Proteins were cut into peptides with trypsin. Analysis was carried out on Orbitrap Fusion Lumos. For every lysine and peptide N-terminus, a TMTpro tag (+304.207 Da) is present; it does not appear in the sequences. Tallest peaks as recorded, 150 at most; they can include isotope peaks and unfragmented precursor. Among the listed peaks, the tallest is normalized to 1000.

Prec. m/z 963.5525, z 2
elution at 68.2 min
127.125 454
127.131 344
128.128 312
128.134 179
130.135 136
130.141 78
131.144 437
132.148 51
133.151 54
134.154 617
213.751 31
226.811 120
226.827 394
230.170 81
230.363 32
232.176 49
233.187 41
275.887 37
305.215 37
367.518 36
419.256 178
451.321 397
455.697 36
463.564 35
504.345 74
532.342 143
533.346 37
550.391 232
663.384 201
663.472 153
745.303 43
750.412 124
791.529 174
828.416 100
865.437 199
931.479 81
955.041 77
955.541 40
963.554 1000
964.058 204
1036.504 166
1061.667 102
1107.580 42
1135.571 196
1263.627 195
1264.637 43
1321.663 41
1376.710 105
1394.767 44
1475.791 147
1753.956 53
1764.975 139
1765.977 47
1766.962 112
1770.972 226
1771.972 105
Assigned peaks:
451.321	y1+ +K
550.391	y2+ +V
663.472	y3+ +I
791.529	y4+ +Q
1061.667	y7+ +GNV
1394.767	y10+ +MSD
419.256	b1+ +N
532.342	b2+ +L
663.384	b3+ +M
750.412	b4+ +S
865.437	b5+ +D
1036.504	b7+ +GN
1135.571	b8+ +V
1263.627	b9+ +Q
1376.710	b10+ +I
1475.791	b11+ +V
504.345	a2+
1107.580	a8+
955.041	p-NH3++
963.554	p++
305.215	whole tag
127.125	reporter ion
127.131	reporter ion
128.128	reporter ion
128.134	reporter ion
130.135	reporter ion
130.141	reporter ion
131.144	reporter ion
132.148	reporter ion
133.151	reporter ion
134.154	reporter ion
533.346	b2+ M+1
955.541	p-NH3++ M+1
964.058	p++ M+1
1264.637	b9+ M+1
Top candidate: NLMSDGNVQIVK
Estimated confidence: 99%
Lower-ranked matches: none
Molecular formula: C71[13C]14H146N18[15N]4O25S | Share of listed intensity explained: 79% | Bonds covered: 10 of 11 | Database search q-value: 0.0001